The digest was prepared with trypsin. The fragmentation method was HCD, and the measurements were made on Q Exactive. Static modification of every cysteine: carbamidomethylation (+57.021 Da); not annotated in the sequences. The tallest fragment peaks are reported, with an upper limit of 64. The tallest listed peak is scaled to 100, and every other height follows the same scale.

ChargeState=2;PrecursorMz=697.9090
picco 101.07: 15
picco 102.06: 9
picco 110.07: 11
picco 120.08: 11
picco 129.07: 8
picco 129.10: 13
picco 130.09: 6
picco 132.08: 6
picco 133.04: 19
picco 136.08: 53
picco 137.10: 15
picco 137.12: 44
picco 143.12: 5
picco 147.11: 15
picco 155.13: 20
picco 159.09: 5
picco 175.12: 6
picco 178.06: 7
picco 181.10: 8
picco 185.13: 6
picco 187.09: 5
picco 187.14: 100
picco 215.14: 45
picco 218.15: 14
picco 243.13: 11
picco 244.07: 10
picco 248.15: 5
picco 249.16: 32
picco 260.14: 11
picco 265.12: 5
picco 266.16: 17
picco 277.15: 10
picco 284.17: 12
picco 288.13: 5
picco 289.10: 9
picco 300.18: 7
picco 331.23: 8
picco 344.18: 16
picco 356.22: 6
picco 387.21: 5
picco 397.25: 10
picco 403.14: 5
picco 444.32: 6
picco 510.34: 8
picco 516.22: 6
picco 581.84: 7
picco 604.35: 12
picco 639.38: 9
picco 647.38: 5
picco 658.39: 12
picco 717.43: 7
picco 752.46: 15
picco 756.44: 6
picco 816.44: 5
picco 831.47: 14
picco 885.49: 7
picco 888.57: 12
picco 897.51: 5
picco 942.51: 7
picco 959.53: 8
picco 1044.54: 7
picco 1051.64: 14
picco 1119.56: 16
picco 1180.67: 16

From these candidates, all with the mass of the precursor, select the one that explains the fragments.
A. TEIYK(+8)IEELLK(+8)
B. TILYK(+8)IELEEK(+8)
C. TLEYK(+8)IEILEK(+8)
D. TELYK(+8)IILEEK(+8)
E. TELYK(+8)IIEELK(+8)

Final answer: C, TLEYK(+8)IEILEK(+8).

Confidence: 0.99
Labelled peaks:
* 102.06 = imm(E)
* 136.08 = imm(Y)
* 137.12 = y1-H2O
* 155.13 = y1
* 187.14 = a2
* 215.14 = b2
* 243.13 = internal LE
* 266.16 = y2-H2O
* 284.17 = y2
* 300.18 = internal YK(+8)
* 344.18 = b3
* 397.25 = y3
* 510.34 = y4
* 581.84 = y9-H2O^2+
* 639.38 = y5
* 647.38 = y10^2+
* 752.46 = y6
* 756.44 = b6
* 885.49 = b7
* 888.57 = y7
* 1051.64 = y8
* 1180.67 = y9